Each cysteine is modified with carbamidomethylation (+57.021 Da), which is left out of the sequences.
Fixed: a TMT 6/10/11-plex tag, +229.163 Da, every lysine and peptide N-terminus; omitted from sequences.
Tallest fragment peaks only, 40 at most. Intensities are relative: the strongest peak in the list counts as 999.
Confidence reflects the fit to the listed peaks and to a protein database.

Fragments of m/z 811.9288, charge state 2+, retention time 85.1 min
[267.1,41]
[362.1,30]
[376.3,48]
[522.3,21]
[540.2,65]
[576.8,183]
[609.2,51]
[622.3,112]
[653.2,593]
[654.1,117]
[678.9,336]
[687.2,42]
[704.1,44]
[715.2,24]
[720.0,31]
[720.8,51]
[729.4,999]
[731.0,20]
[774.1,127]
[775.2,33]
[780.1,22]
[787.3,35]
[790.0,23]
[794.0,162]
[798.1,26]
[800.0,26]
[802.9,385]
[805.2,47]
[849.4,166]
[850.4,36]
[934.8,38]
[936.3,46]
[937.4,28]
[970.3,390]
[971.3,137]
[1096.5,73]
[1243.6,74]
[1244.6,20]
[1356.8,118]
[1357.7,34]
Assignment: YFIPVSCFLTF
Conf.: 0.99
PTMs: only the fixed ones
Formula: C78[13C]4H116N13[15N]O18S
Calculated mass: 1621.8417 Da
Error: +0.8 ppm
Explained intensity: 52%
Protein: Equilibrative nucleoside transporter 1 (SLC29A1, Q99808)
Species: Homo sapiens
Precursor neutral mass: 1621.843 Da
Identified fragments: 267.1 is y2 +TF | 687.2 is y5 +CFL | 774.1 is y6 +S | 970.3 is y8 +PV | 540.2 is b2 +YF | 653.2 is b3 +I | 849.4 is b5 +PV | 1096.5 is b7 +SC | 1243.6 is b8 +F | 1356.8 is b9 +L | 362.1 is y3-H2O | 522.3 is b2-H2O | 802.9 is precursor-H2O++ | 654.1 is b3 13C | 775.2 is y6 13C | 850.4 is b5 13C | 971.3 is y8 13C | 1244.6 is b8 13C | 1357.7 is b9 13C

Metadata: The sample was sourced from Homo sapiens. Sample conditions: material: cells (streptavidin-enriched proximity-labeled proteins); genotype: doxycycline-inducible AT1R-APEX overexpression; extract: biotin-streptavidin enrichment; method: TMT multiplexed labeling, Orbitrap. For digestion, trypsin was used. Fragmentation method: CID. MS2 resolution: low (0.5 m/z tolerance).